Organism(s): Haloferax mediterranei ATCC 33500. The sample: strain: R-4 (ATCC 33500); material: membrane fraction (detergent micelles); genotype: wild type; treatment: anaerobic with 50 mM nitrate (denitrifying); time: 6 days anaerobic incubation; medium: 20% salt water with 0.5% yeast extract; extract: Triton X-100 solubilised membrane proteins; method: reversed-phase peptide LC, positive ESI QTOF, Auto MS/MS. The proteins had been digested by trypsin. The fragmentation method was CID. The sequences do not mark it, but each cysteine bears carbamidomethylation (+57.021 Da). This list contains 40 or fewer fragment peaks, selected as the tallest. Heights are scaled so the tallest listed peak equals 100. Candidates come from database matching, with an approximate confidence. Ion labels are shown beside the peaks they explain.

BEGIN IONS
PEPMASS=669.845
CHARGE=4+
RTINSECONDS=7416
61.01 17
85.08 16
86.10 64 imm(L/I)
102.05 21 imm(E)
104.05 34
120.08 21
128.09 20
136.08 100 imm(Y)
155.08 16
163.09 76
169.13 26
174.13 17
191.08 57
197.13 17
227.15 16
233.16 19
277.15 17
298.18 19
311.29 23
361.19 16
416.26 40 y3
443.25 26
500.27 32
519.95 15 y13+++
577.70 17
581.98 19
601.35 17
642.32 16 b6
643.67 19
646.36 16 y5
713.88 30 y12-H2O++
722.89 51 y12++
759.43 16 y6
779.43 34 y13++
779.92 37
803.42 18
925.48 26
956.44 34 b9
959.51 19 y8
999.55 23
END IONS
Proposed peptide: IGVQEDWGAYIEDLKAEITEQLR, probability 90%
Mods: none
Molecular formula: C119H186N30O40
Theoretical neutral mass: 2675.3443 Da
Bonds covered: 8 of 22
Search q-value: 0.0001
Protein match: A-type ATP synthase subunit A (atpA, I3R1D1)
Protein positions: 561-583
Observed mass: 2675.351 Da
Stretches of unproven order: I1-D6, W7-A9, E12-K15, A16-E17, T19-E20, Q21-R23